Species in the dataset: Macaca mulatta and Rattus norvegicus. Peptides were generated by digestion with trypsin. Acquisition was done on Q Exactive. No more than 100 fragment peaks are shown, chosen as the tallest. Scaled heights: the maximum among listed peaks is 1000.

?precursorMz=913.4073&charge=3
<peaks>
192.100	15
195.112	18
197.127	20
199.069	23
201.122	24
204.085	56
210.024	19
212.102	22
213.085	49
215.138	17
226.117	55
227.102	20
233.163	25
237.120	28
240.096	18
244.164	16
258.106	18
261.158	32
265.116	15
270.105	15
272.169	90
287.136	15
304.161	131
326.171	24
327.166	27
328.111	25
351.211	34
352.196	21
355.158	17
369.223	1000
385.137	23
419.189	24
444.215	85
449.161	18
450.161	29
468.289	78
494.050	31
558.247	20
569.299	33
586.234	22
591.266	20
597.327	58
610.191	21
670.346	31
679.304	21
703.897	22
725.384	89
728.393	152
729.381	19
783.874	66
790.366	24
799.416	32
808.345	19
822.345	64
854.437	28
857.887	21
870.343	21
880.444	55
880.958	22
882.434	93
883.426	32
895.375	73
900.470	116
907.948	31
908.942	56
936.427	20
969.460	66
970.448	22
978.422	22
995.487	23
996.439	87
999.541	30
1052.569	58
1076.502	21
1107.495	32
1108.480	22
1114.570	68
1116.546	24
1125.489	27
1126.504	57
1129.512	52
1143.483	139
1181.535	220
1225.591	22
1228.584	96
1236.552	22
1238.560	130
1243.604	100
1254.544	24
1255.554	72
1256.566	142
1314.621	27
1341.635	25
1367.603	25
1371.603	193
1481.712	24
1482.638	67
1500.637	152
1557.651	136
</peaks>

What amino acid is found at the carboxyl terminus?
Arginine (R)

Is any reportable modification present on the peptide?
Nope.

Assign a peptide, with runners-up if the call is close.
YTEERESTFLDEGPDDEQEVPPR [secure, 99%]

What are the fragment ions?
  369.223 y3
  1181.535 y10
  1371.603 b11
  1500.637 b12
  1256.566 b10
  1143.483 b9
  1557.651 b13
  1238.560 y11
  1228.584 a10
  272.169 y2
  725.384 y6
  996.439 b8
  468.289 y4
  895.375 b7
  1482.638 y13
  969.460 y8
  597.327 y5
  213.085 PD internal
  351.211 y3-H2O
  261.158 FL internal
  854.437 y7
  237.120 a2
  1125.489 b9-H2O
  233.163 FL-CO internal
  1367.603 y12
  328.111 PDD internal
  326.171 EVP internal
  978.422 b8-H2O
  1108.480 y19²⁺
  679.304 b5
  352.196 y3-NH3
  197.127 VP internal
  591.266 y10²⁺
  808.345 b6
  240.096 EQ-H2O internal
  258.106 EQ internal
  195.112 PP internal
  265.116 b2
  270.105 GPD internal